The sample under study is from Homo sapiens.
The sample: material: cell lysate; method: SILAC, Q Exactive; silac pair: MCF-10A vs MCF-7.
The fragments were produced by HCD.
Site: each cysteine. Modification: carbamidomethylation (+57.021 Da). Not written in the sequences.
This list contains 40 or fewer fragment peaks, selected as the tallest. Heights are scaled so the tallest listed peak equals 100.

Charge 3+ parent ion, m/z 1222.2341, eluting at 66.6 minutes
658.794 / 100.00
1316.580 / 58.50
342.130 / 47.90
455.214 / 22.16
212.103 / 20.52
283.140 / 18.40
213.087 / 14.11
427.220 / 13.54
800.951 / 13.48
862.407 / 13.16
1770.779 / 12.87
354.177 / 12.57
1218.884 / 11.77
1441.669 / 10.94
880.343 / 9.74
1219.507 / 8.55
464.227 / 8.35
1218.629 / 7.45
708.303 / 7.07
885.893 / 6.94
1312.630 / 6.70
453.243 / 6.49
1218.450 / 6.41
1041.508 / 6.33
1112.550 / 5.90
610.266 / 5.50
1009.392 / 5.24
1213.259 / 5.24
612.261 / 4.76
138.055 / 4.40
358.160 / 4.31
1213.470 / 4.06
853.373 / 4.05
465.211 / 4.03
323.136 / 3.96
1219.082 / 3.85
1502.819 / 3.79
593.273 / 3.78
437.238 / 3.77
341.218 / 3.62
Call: LGLGIDEDEVAAEEPNAAVPDEIPPLEGDEDASRM selected as M+1
Estimated confidence: 0.80
Alternatives: LGLGIDEDEVAAEEPN[+0.9840]AAVPDEIPPLEGDEDASRM (0.05)
Deamidation and a 13C precursor both add about 1 Da.
From protein: Heat shock protein HSP 90-beta (HSP90AB1, P08238)
Species: Homo sapiens
Peak assignments (first sequence): y4 at 464.227, y6 at 708.303, y8 at 880.343, y9 at 1009.392, y11 at 1219.507, y11 2+ at 610.266, y12 at 1316.580, y12 2+ at 658.794, y16 at 1770.779, y16 2+ at 885.893, b4 at 341.218, b10 at 1041.508, b11 at 1112.550, b13 at 1312.630, b14 at 1441.669, int. PN at 212.103, int. PD at 213.087, int. PNA at 283.140, int. PDE at 342.130, int. PNAA at 354.177, int. IDE at 358.160, int. EIPP at 437.238, int. PNAAV at 453.243, int. PDEI at 455.214